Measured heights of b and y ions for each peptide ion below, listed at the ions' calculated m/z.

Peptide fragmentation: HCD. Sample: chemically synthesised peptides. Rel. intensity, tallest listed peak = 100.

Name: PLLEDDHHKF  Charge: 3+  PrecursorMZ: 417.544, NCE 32
MZ 166.09 | RelativeIntensity 100 | id y1
MZ 211.14 | RelativeIntensity 79 | id b2
MZ 284.65 | RelativeIntensity 22 | id y4^2
MZ 294.18 | RelativeIntensity 43 | id y2
MZ 324.23 | RelativeIntensity 11 | id b3
MZ 342.17 | RelativeIntensity 14 | id y5^2
MZ 399.68 | RelativeIntensity 6 | id y6^2
MZ 431.24 | RelativeIntensity 74 | id y3
MZ 453.27 | RelativeIntensity 9 | id b4
MZ 464.20 | RelativeIntensity 21 | id y7^2
MZ 520.74 | RelativeIntensity 45 | id y8^2
MZ 543.27 | RelativeIntensity 4 | id b9^2
MZ 568.30 | RelativeIntensity 54 | id y4
MZ 577.29 | RelativeIntensity 11 | id y9^2
MZ 683.33 | RelativeIntensity 26 | id y5
MZ 798.35 | RelativeIntensity 37 | id y6
MZ 820.38 | RelativeIntensity 10 | id b7
MZ 927.40 | RelativeIntensity 65 | id y7
MZ 1040.48 | RelativeIntensity 15 | id y8

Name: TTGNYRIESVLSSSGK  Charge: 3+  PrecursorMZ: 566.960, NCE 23
MZ 147.11 | RelativeIntensity 1 | id y1
MZ 203.10 | RelativeIntensity 25 | id b2
MZ 289.66 | RelativeIntensity 2 | id y6^2
MZ 374.17 | RelativeIntensity 1 | id b4
MZ 378.20 | RelativeIntensity 2 | id y4
MZ 465.23 | RelativeIntensity 9 | id y5
MZ 468.23 | RelativeIntensity 4 | id b8^2
MZ 511.75 | RelativeIntensity 2 | id b9^2
MZ 561.28 | RelativeIntensity 43 | id b10^2
MZ 578.31 | RelativeIntensity 10 | id y6
MZ 581.82 | RelativeIntensity 3 | id y11^2
MZ 663.36 | RelativeIntensity 5 | id y12^2
MZ 677.38 | RelativeIntensity 2 | id y7
MZ 720.38 | RelativeIntensity 6 | id y13^2
MZ 748.89 | RelativeIntensity 100 | id y14^2
MZ 764.41 | RelativeIntensity 5 | id y8
MZ 799.41 | RelativeIntensity 14 | id y15^2

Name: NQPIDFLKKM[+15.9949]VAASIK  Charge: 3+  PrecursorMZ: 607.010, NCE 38
MZ 147.11 | RelativeIntensity 100 | id y1
MZ 260.20 | RelativeIntensity 32 | id y2
MZ 340.16 | RelativeIntensity 8 | id b3
MZ 347.23 | RelativeIntensity 30 | id y3
MZ 418.27 | RelativeIntensity 23 | id y4
MZ 432.25 | RelativeIntensity 13 | id y8^2
MZ 489.30 | RelativeIntensity 28 | id y5
MZ 496.30 | RelativeIntensity 17 | id y9^2
MZ 552.84 | RelativeIntensity 8 | id y10^2
MZ 588.37 | RelativeIntensity 21 | id y6
MZ 626.38 | RelativeIntensity 23 | id y11^2
MZ 683.89 | RelativeIntensity 47 | id y12^2
MZ 735.41 | RelativeIntensity 15 | id y7
MZ 740.43 | RelativeIntensity 15 | id y13^2
MZ 788.96 | RelativeIntensity 60 | id y14^2
MZ 863.50 | RelativeIntensity 26 | id y8
MZ 991.60 | RelativeIntensity 13 | id y9
MZ 1104.68 | RelativeIntensity 8 | id y10
MZ 1366.78 | RelativeIntensity 8 | id y12

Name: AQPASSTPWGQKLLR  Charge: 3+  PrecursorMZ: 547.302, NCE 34
MZ 175.12 | RelativeIntensity 10 | id y1
MZ 200.10 | RelativeIntensity 41 | id b2
MZ 288.20 | RelativeIntensity 5 | id y2
MZ 297.16 | RelativeIntensity 2 | id b3
MZ 357.73 | RelativeIntensity 2 | id y6^2
MZ 401.29 | RelativeIntensity 8 | id y3
MZ 450.77 | RelativeIntensity 5 | id y7^2
MZ 499.30 | RelativeIntensity 61 | id y8^2
MZ 529.38 | RelativeIntensity 8 | id y4
MZ 549.82 | RelativeIntensity 12 | id y9^2
MZ 593.34 | RelativeIntensity 7 | id y10^2
MZ 636.86 | RelativeIntensity 43 | id y11^2
MZ 657.44 | RelativeIntensity 5 | id y5
MZ 672.38 | RelativeIntensity 31 | id y12^2
MZ 714.46 | RelativeIntensity 30 | id y6
MZ 720.90 | RelativeIntensity 44 | id y13^2
MZ 900.54 | RelativeIntensity 15 | id y7
MZ 997.59 | RelativeIntensity 100 | id y8
MZ 1098.64 | RelativeIntensity 10 | id y9
MZ 1185.67 | RelativeIntensity 8 | id y10
MZ 1272.71 | RelativeIntensity 13 | id y11
MZ 1343.74 | RelativeIntensity 4 | id y12

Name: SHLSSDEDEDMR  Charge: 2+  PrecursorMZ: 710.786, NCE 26
MZ 175.12 | RelativeIntensity 3 | id y1
MZ 225.10 | RelativeIntensity 100 | id b2
MZ 306.16 | RelativeIntensity 37 | id y2
MZ 338.18 | RelativeIntensity 57 | id b3
MZ 425.21 | RelativeIntensity 9 | id b4
MZ 550.23 | RelativeIntensity 7 | id y4
MZ 598.74 | RelativeIntensity 2 | id y10^2
MZ 627.27 | RelativeIntensity 3 | id b6
MZ 665.26 | RelativeIntensity 3 | id y5
MZ 667.27 | RelativeIntensity 17 | id y11^2
MZ 794.30 | RelativeIntensity 9 | id y6
MZ 871.34 | RelativeIntensity 4 | id b8
MZ 909.33 | RelativeIntensity 7 | id y7
MZ 996.36 | RelativeIntensity 20 | id y8
MZ 1083.39 | RelativeIntensity 80 | id y9
MZ 1115.41 | RelativeIntensity 21 | id b10
MZ 1196.47 | RelativeIntensity 83 | id y10

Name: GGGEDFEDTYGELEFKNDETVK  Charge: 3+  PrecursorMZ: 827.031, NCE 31
MZ 115.05 | RelativeIntensity 10 | id b2
MZ 147.11 | RelativeIntensity 45 | id y1
MZ 172.07 | RelativeIntensity 11 | id b3
MZ 301.11 | RelativeIntensity 12 | id b4
MZ 347.23 | RelativeIntensity 13 | id y3
MZ 416.14 | RelativeIntensity 25 | id b5
MZ 476.27 | RelativeIntensity 13 | id y4
MZ 611.82 | RelativeIntensity 10 | id y10^2
MZ 676.34 | RelativeIntensity 9 | id y11^2
MZ 704.85 | RelativeIntensity 48 | id y12^2
MZ 705.34 | RelativeIntensity 61 | id y6
MZ 786.38 | RelativeIntensity 57 | id y13^2
MZ 833.44 | RelativeIntensity 28 | id y7
MZ 836.91 | RelativeIntensity 69 | id y14^2
MZ 894.42 | RelativeIntensity 100 | id y15^2
MZ 958.94 | RelativeIntensity 94 | id y16^2
MZ 980.50 | RelativeIntensity 54 | id y8
MZ 1032.48 | RelativeIntensity 76 | id y17^2
MZ 1089.99 | RelativeIntensity 40 | id y18^2
MZ 1109.55 | RelativeIntensity 45 | id y9
MZ 1222.63 | RelativeIntensity 14 | id y10
MZ 1351.67 | RelativeIntensity 13 | id y11
MZ 1408.70 | RelativeIntensity 35 | id y12

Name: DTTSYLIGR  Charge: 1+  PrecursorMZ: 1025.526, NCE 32
MZ 175.12 | RelativeIntensity 28 | id y1
MZ 217.08 | RelativeIntensity 4 | id b2
MZ 232.14 | RelativeIntensity 11 | id y2
MZ 318.13 | RelativeIntensity 3 | id b3
MZ 345.22 | RelativeIntensity 8 | id y3
MZ 405.16 | RelativeIntensity 10 | id b4
MZ 458.31 | RelativeIntensity 8 | id y4
MZ 568.22 | RelativeIntensity 14 | id b5
MZ 621.37 | RelativeIntensity 7 | id y5
MZ 681.31 | RelativeIntensity 19 | id b6
MZ 708.40 | RelativeIntensity 5 | id y6
MZ 794.39 | RelativeIntensity 3 | id b7
MZ 809.45 | RelativeIntensity 5 | id y7
MZ 910.50 | RelativeIntensity 100 | id y8

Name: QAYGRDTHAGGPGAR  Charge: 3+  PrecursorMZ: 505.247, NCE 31
MZ 175.12 | RelativeIntensity 10 | id y1
MZ 200.10 | RelativeIntensity 8 | id b2
MZ 200.62 | RelativeIntensity 3 | id y4^2
MZ 229.13 | RelativeIntensity 3 | id y5^2
MZ 293.16 | RelativeIntensity 2 | id y7^2
MZ 303.18 | RelativeIntensity 2 | id y3
MZ 361.69 | RelativeIntensity 18 | id y8^2
MZ 363.17 | RelativeIntensity 1 | id b3
MZ 400.23 | RelativeIntensity 11 | id y4
MZ 412.21 | RelativeIntensity 45 | id y9^2
MZ 420.19 | RelativeIntensity 2 | id b4
MZ 457.25 | RelativeIntensity 11 | id y5
MZ 465.21 | RelativeIntensity 14 | id b8^2
MZ 469.73 | RelativeIntensity 3 | id y10^2
MZ 500.73 | RelativeIntensity 7 | id b9^2
MZ 514.27 | RelativeIntensity 92 | id y6
MZ 529.24 | RelativeIntensity 3 | id b10^2
MZ 547.78 | RelativeIntensity 1 | id y11^2
MZ 557.75 | RelativeIntensity 3 | id b11^2
MZ 576.29 | RelativeIntensity 18 | id b5
MZ 585.31 | RelativeIntensity 100 | id y7
MZ 634.79 | RelativeIntensity 3 | id b13^2
MZ 657.82 | RelativeIntensity 79 | id y13^2
MZ 670.31 | RelativeIntensity 3 | id b14^2
MZ 691.32 | RelativeIntensity 28 | id b6
MZ 693.34 | RelativeIntensity 39 | id y14^2
MZ 722.37 | RelativeIntensity 3 | id y8
MZ 792.36 | RelativeIntensity 8 | id b7
MZ 823.42 | RelativeIntensity 3 | id y9
MZ 929.42 | RelativeIntensity 2 | id b8
MZ 938.44 | RelativeIntensity 1 | id y10

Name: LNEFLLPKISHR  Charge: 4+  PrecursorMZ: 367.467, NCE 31
MZ 175.12 | RelativeIntensity 18 | id y1
MZ 228.13 | RelativeIntensity 11 | id b2
MZ 246.49 | RelativeIntensity 3 | id y6^3
MZ 320.70 | RelativeIntensity 14 | id y5^2
MZ 357.18 | RelativeIntensity 13 | id b3
MZ 369.22 | RelativeIntensity 100 | id y6^2
MZ 399.21 | RelativeIntensity 36 | id y3
MZ 425.77 | RelativeIntensity 18 | id y7^2
MZ 482.31 | RelativeIntensity 8 | id y8^2
MZ 504.25 | RelativeIntensity 7 | id b4
MZ 512.29 | RelativeIntensity 73 | id y4
MZ 555.84 | RelativeIntensity 3 | id y9^2
MZ 617.33 | RelativeIntensity 1 | id b5
MZ 620.36 | RelativeIntensity 1 | id y10^2
MZ 640.39 | RelativeIntensity 31 | id y5
MZ 737.44 | RelativeIntensity 40 | id y6
MZ 850.53 | RelativeIntensity 4 | id y7

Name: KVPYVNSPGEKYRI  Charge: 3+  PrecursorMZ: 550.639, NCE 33
MZ 132.10 | RelativeIntensity 9 | id y1
MZ 228.17 | RelativeIntensity 39 | id b2
MZ 288.20 | RelativeIntensity 9 | id y2
MZ 431.74 | RelativeIntensity 30 | id y7^2
MZ 451.27 | RelativeIntensity 13 | id y3
MZ 475.26 | RelativeIntensity 74 | id y8^2
MZ 532.28 | RelativeIntensity 17 | id y9^2
MZ 579.36 | RelativeIntensity 13 | id y4
MZ 581.81 | RelativeIntensity 39 | id y10^2
MZ 663.35 | RelativeIntensity 39 | id y11^2
MZ 711.87 | RelativeIntensity 100 | id y12^2
MZ 761.41 | RelativeIntensity 4 | id y13^2
MZ 765.43 | RelativeIntensity 9 | id y6
MZ 862.48 | RelativeIntensity 52 | id y7
MZ 949.51 | RelativeIntensity 22 | id y8
MZ 1063.55 | RelativeIntensity 26 | id y9

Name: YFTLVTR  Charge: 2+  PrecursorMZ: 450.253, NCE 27
MZ 175.12 | RelativeIntensity 3 | id y1
MZ 244.66 | RelativeIntensity 1 | id y4^2
MZ 276.17 | RelativeIntensity 4 | id y2
MZ 311.14 | RelativeIntensity 15 | id b2
MZ 375.24 | RelativeIntensity 16 | id y3
MZ 412.19 | RelativeIntensity 4 | id b3
MZ 488.32 | RelativeIntensity 19 | id y4
MZ 589.37 | RelativeIntensity 100 | id y5
MZ 736.44 | RelativeIntensity 18 | id y6

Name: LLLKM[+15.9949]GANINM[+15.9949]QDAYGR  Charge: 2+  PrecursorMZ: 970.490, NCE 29
MZ 175.12 | RelativeIntensity 23 | id y1
MZ 227.18 | RelativeIntensity 100 | id b2
MZ 232.14 | RelativeIntensity 33 | id y2
MZ 340.26 | RelativeIntensity 31 | id b3
MZ 466.24 | RelativeIntensity 71 | id y4
MZ 581.27 | RelativeIntensity 16 | id y5
MZ 615.39 | RelativeIntensity 20 | id b5
MZ 709.33 | RelativeIntensity 20 | id y6
MZ 743.45 | RelativeIntensity 23 | id b7
MZ 800.86 | RelativeIntensity 83 | id y14^2
MZ 856.36 | RelativeIntensity 12 | id y7
MZ 857.41 | RelativeIntensity 79 | id y15^2
MZ 913.95 | RelativeIntensity 25 | id y16^2
MZ 1083.49 | RelativeIntensity 29 | id y9
MZ 1197.53 | RelativeIntensity 38 | id y10
MZ 1231.65 | RelativeIntensity 11 | id b11
MZ 1268.57 | RelativeIntensity 16 | id y11
MZ 1325.59 | RelativeIntensity 97 | id y12
MZ 1472.63 | RelativeIntensity 60 | id y13
MZ 1600.72 | RelativeIntensity 11 | id y14

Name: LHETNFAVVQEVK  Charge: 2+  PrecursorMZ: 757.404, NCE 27
MZ 147.11 | RelativeIntensity 9 | id y1
MZ 246.18 | RelativeIntensity 14 | id y2
MZ 251.15 | RelativeIntensity 99 | id b2
MZ 375.22 | RelativeIntensity 6 | id y3
MZ 380.19 | RelativeIntensity 44 | id b3
MZ 456.73 | RelativeIntensity 3 | id b8^2
MZ 481.24 | RelativeIntensity 9 | id b4
MZ 503.28 | RelativeIntensity 16 | id y4
MZ 506.27 | RelativeIntensity 3 | id b9^2
MZ 570.30 | RelativeIntensity 2 | id b10^2
MZ 595.28 | RelativeIntensity 7 | id b5
MZ 602.35 | RelativeIntensity 19 | id y5
MZ 634.82 | RelativeIntensity 7 | id b11^2
MZ 700.86 | RelativeIntensity 85 | id y12^2
MZ 742.35 | RelativeIntensity 11 | id b6
MZ 772.46 | RelativeIntensity 19 | id y7
MZ 813.39 | RelativeIntensity 10 | id b7
MZ 912.46 | RelativeIntensity 21 | id b8
MZ 919.52 | RelativeIntensity 15 | id y8
MZ 1011.53 | RelativeIntensity 12 | id b9
MZ 1033.57 | RelativeIntensity 18 | id y9
MZ 1134.62 | RelativeIntensity 52 | id y10
MZ 1139.58 | RelativeIntensity 4 | id b10
MZ 1263.66 | RelativeIntensity 100 | id y11
MZ 1268.63 | RelativeIntensity 10 | id b11
MZ 1367.70 | RelativeIntensity 4 | id b12

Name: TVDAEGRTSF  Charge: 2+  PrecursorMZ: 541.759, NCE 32
MZ 166.09 | RelativeIntensity 4 | id y1
MZ 201.12 | RelativeIntensity 18 | id b2
MZ 253.12 | RelativeIntensity 2 | id y2
MZ 316.15 | RelativeIntensity 7 | id b3
MZ 567.29 | RelativeIntensity 19 | id y5
MZ 696.33 | RelativeIntensity 14 | id y6
MZ 767.37 | RelativeIntensity 27 | id y7
MZ 882.40 | RelativeIntensity 100 | id y8
MZ 917.43 | RelativeIntensity 1 | id b9
MZ 981.46 | RelativeIntensity 2 | id y9